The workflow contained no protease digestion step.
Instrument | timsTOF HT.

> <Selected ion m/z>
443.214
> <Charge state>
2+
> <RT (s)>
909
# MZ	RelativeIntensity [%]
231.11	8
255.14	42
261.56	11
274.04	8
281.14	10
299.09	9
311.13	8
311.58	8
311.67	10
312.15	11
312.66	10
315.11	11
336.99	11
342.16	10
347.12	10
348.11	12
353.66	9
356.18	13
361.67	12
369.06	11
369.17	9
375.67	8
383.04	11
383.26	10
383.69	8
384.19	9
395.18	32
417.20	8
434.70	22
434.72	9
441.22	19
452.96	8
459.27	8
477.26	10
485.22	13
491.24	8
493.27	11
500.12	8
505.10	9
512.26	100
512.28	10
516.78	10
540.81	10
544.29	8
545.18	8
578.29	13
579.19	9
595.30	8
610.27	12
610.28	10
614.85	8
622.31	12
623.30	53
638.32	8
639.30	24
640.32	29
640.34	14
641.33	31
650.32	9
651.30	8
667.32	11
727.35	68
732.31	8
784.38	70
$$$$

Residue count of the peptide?
Number of residues: 8.

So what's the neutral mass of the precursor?
Neutral mass: 884.413 Da; formula: (m/z − 1.00728) × 2.

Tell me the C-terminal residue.
It is valine (V).

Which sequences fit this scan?
TGSQAWHV
Confidence: 0.99
Other contenders: none found

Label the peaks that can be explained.
255.14 → y2
312.15 → y5-NH3^2
375.67 → b7-H2O^2
383.69 → y7-H2O^2
395.18 → internal-AWH
434.70 → parent-NH3^2
441.22 → y3
512.26 → y4
623.30 → y5-NH3
640.32 → y5
727.35 → y6
784.38 → y7

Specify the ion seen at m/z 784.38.
The peak at m/z 784.38 comes from y7, that is, the last 7 residues (GSQAWHV), charge 1+.

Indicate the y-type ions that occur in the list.
y2, y3, y4, y5, y6 and y7.

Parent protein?
Apolipoprotein A-I (Apoa1, Q00623), residues 14 to 21.

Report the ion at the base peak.
m/z 512.26: y4, the last 4 residues (AWHV), charge 1+.